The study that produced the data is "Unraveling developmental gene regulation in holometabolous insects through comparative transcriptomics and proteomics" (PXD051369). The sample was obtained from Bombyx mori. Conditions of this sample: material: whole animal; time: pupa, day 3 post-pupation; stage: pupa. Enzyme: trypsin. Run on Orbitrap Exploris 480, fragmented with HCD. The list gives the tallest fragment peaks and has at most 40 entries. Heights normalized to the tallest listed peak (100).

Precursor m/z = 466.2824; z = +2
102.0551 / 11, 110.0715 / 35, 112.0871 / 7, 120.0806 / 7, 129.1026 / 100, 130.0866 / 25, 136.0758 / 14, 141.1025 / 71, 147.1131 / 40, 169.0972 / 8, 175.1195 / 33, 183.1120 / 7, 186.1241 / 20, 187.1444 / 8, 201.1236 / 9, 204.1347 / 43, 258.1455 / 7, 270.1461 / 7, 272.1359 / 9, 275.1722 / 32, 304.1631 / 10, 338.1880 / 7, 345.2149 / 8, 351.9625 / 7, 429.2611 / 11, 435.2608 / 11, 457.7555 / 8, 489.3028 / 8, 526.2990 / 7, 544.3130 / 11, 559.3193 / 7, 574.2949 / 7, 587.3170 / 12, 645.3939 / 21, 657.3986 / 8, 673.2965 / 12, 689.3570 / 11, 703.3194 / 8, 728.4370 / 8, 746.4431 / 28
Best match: K(cam)TGVTIAGK
ID confidence: 50%
Next best: (cam)-KTGVTIAGK, probability 40%
Precursor neutral mass: 930.550 Da
Peaks accounted for under the best match:
| m/z | ion |
|---|---|
| 129.1026 | y_1-H2O |
| 204.1347 | y_2 |
| 147.1131 | y_1 |
| 275.1722 | y_3 |
| 746.4431 | y_8 |
| 130.0866 | y_1-NH3 |
| 645.3939 | y_7 |
| 186.1241 | y_2-H2O |
| 544.3130 | b_5 |
| 657.3986 | b_6 |
| 728.4370 | b_7 |
| 489.3028 | y_5 |
| 526.2990 | b_5-H2O |
| 258.1455 | y_3-NH3 |
| 270.1461 | b_2-NH3 |